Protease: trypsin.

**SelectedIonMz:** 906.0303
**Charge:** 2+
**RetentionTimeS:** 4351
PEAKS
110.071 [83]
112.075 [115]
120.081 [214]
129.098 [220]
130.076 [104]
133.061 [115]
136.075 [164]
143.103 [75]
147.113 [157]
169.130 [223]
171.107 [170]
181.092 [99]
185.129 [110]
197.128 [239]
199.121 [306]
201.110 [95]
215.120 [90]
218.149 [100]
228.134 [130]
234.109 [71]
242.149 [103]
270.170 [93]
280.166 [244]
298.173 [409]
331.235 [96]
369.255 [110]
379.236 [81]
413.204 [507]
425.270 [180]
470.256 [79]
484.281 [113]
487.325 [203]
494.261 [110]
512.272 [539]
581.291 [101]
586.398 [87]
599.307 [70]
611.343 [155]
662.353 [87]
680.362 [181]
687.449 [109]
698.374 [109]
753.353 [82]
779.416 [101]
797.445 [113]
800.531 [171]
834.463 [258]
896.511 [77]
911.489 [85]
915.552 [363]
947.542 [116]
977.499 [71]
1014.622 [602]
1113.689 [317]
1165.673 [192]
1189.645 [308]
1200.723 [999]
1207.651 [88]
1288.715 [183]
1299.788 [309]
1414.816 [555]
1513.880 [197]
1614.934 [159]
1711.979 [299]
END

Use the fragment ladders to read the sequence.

Precursor neutral mass is 1810.046 Da (m/z 906.0303, charge state 2+).

y ladder from the C-terminus, baseline water + proton = 19.018:
y1 147.113: +128.095 = K
y2 218.149: +71.036 = A
y3 331.235: +113.086 = L/I
y? 487.325: +156.090 = possibly R, or G + V
y? 586.398: +99.073 = V
y? 687.449: +101.051 = T
y? 800.531: +113.082 = L/I
y? 915.552: +115.021 = D
y? 1014.622: +99.070 = V
y? 1113.689: +99.067 = V
y? 1200.723: +87.034 = S
y? 1299.788: +99.065 = V
y? 1414.816: +115.028 = D
y? 1513.880: +99.064 = V
y? 1614.934: +101.054 = T
y? 1711.979: +97.045 = P
Step from the last y ion to MH+: 99.07 = V

The b ladder begins at 1.007 (a proton) and is read from the N-terminus:
b2 197.128: +196.121 = possibly P + V
b3 298.173: +101.045 = T
b5 512.272: +214.099 = possibly D + V
b6 611.343: +99.071 = V
b7 698.374: +87.031 = S
b8 797.445: +99.071 = V
b9 896.511: +99.066 = V

Putting the steps together: VPTVDVSVVDLTV[156.090]LAK. This is not a full sequence. I and L are not distinguished.

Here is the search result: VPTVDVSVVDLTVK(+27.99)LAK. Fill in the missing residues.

K(+27.99) accounts for the 156.090 gap (calc. 156.090).
Its calculated mass is 1810.045 Da, and the precursor gives 1810.046.

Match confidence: probable
Peak labels: 147.113: y(1) | 218.149: y(2) | 331.235: y(3) | 487.325: y(4) | 586.398: y(5) | 687.449: y(6) | 800.531: y(7) | 915.552: y(8) | 1014.622: y(9) | 1113.689: y(10) | 1200.723: y(11) | 1299.788: y(12) | 1414.816: y(13) | 1513.880: y(14) | 1614.934: y(15) | 1711.979: y(16) | 197.128: b(2) | 298.173: b(3) | 512.272: b(5) | 611.343: b(6) | 698.374: b(7) | 797.445: b(8) | 896.511: b(9) | 280.166: b(3)-H2O | 379.236: b(4)-H2O | 494.261: b(5)-H2O | 680.362: b(7)-H2O | 1207.651: b(12)-H2O | 484.281: a(5) | 185.129: internal LA | 413.204: internal PTVD | 599.307: internal PTVDVS